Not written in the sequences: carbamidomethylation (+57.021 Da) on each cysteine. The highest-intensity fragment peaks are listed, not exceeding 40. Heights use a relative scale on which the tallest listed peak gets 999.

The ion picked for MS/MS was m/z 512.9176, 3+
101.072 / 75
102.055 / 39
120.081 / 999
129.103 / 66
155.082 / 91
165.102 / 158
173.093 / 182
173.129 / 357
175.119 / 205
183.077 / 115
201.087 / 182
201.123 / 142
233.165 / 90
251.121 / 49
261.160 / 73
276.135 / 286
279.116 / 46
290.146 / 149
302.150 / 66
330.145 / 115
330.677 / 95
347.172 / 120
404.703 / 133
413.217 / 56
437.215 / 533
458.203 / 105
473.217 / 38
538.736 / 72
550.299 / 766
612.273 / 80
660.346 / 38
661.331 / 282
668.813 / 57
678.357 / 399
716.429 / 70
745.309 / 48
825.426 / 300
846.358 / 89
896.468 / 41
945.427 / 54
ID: SLLFMVTHDDGSSK - probable
Monoisotopic mass: 1535.7290 Da; Bond coverage: 6 of 13; Protein: Protein FAM3B (Fam3b, Q9D309); Position in protein: 149-162; Organism: Mus musculus; Observed mass: 1535.731 Da
Ion assignments:
imm(F) 120.081
y1-H2O 129.103
a2 173.129
b2 201.123
y9++ 473.217
y10++ 538.736
y11++ 612.273
y12++ 668.813
y7 745.309
y8 846.358
y9 945.427
Looks chimeric with: EAFQLFDR, 2+, precursor 513.26. Ions: y1 175.119, b2 201.087, y2 290.146, y3 437.215, y4 550.299, y5 678.357, y6 825.426, y7 896.468

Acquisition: Taxonomy: Mus musculus. The sample: genotype: wild type; health: healthy. The protease here was trypsin. Acquisition details: instrument Q Exactive HF-X, fragmentation HCD.